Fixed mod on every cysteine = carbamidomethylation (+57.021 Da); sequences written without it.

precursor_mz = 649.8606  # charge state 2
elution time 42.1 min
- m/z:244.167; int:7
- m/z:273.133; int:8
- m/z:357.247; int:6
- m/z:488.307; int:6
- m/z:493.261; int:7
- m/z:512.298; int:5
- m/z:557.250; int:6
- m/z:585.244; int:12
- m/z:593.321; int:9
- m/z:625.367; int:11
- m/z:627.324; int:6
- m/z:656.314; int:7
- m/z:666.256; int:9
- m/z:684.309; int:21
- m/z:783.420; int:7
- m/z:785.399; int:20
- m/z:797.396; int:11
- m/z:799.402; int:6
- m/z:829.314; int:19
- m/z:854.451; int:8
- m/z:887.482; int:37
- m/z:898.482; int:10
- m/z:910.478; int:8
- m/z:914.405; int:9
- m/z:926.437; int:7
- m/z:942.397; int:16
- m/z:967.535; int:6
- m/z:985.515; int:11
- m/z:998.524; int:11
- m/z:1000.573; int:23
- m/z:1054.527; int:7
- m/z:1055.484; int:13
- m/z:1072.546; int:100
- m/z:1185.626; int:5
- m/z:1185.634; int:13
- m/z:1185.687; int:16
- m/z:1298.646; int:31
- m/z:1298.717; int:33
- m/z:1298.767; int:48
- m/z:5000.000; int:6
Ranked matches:
1) LISTVCHVLEK (confidence 99%)
PTMs: only the fixed ones
Elemental formula: C57H99N15O17S
Share of listed intensity explained: 36%
Cleavages seen: 7 of 10
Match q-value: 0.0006
Neutral mass: 1297.707 Da
Peak identities: 1072.546 -> y9+; 1298.717 -> precursor+; 785.399 -> y6+; 625.367 -> y5+; 985.515 -> y8+; 593.321 -> y10++; 910.478 -> b8+; 1054.527 -> y9-H2O+; 493.261 -> y8++; 488.307 -> y4+; 1185.626 -> y10+

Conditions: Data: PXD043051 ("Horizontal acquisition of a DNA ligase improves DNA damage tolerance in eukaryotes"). This sample is of Adineta vaga origin. Sample conditions: material: whole animal soluble protein extract. Digested with trypsin. The experiment used timsTOF Pro as its mass spectrometer.